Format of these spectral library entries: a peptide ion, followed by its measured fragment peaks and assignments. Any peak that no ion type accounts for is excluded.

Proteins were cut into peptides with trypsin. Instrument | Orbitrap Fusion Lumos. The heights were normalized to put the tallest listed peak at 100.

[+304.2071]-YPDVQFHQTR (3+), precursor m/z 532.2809
213.087;12 PD internal
271.145;19 y4++
276.166;9 y2
399.703;9 y6-H2O++
400.196;10 y6-NH3++
404.225;25 y3
413.192;10 QFH internal
440.282;10 a1
468.277;79 b1
541.283;54 y4
680.357;100 b3
688.351;51 y5
779.424;24 b4
799.383;17 y6-NH3
816.409;26 y6
907.487;11 b5
915.478;10 y7
1127.557;21 y9
Assignment confidence: 99%

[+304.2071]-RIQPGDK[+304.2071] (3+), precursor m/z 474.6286
231.161;11 b1++
305.214;16 whole tag
351.733;18 b3++
360.714;17 y4++
451.320;44 y1
486.283;100 b6++
557.373;41 b2-NH3
574.399;17 b2
685.432;35 b3-NH3
702.462;21 b3
720.421;69 y4
971.559;29 b6
Assignment confidence: 95%

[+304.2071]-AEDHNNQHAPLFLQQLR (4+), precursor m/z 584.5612
110.071;51 immonium H
120.080;11 immonium F
175.118;11 y1
183.149;17 PL-CO internal
211.143;10 PL internal
358.212;6 PLF internal
376.251;10 b1
379.193;12 b4++
416.261;13 y3
417.532;33 b8+++
436.214;24 b5++
441.211;22 b9+++
493.236;46 b6++
507.806;11 y8++
544.318;41 y4
548.753;16 b7-NH3++
557.264;100 b7++
620.318;27 b3
625.794;43 b8++
657.402;43 y5
661.312;31 b9++
757.377;7 b4
766.381;5 b11++
787.448;5 y6-NH3
804.470;64 y6
917.553;24 y7
1014.606;49 y8
1085.644;5 y9
1113.520;7 b7
Assignment confidence: 99%

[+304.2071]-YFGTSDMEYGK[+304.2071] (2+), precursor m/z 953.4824
305.215;30 whole tag
440.286;37 a1
451.321;34 y1
468.278;100 b1
508.342;61 y2
615.346;37 b2
671.404;70 y3
672.367;22 b3
773.417;36 b4
931.489;51 y5
944.481;25 prec-H2O++
975.476;60 b6
1235.564;43 b8
1398.631;29 b9
1438.695;28 y10
Assignment confidence: 99%

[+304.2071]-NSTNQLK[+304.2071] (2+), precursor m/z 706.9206
305.215;22 whole tag
419.259;68 b1
451.318;86 y1
506.287;29 b2
564.405;53 y2
692.461;42 y3
697.917;19 prec-H2O++
698.407;53 prec-NH3++
721.380;60 b4
789.490;20 y4-NH3
806.508;25 y4
821.443;24 a5
849.442;100 b5
907.552;22 y5
962.525;71 b6
994.587;31 y6
Assignment confidence: 99%